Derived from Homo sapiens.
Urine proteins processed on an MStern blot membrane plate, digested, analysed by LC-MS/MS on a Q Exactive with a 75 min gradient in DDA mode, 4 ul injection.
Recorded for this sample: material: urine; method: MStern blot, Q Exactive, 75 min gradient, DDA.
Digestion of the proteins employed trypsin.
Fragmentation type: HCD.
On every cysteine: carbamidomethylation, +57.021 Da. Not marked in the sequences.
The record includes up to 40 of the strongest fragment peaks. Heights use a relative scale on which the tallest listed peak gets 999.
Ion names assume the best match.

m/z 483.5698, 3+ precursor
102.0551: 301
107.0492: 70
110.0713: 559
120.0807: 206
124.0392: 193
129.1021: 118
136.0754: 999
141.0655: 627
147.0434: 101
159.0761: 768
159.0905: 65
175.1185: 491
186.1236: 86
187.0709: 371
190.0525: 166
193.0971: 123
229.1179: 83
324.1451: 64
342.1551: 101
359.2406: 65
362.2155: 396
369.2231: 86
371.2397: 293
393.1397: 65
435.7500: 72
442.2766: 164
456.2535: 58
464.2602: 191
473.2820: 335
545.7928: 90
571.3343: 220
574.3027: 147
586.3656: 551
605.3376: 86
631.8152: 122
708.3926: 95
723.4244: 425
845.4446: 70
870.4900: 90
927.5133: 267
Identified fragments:
y1	175.1185
y3	359.2406
y4	473.2820
y5	586.3656
y6	723.4244
y6++	362.2155
y7	870.4900
y7++	435.7500
y8	927.5133
y8++	464.2602
y9++	545.7928
y10++	574.3027
y11++	631.8152
b2	187.0709
y4-NH3	456.2535
a2	159.0761
internal GFH	342.1551
internal N(+0.98)GYG	393.1397
E immonium	102.0551
H immonium	110.0713
F immonium	120.0807
Y immonium	136.0754
Suggested sequence: GEN(+0.98)GYGFHLNAIR [almost certain, 99%]
Modifications: deamidation on N3
Monoisotopic mass: 1447.6844 Da
Precursor error: +2.2 ppm
Explained intensity: 71%
Order taken from the database: G1-E2, A11-I12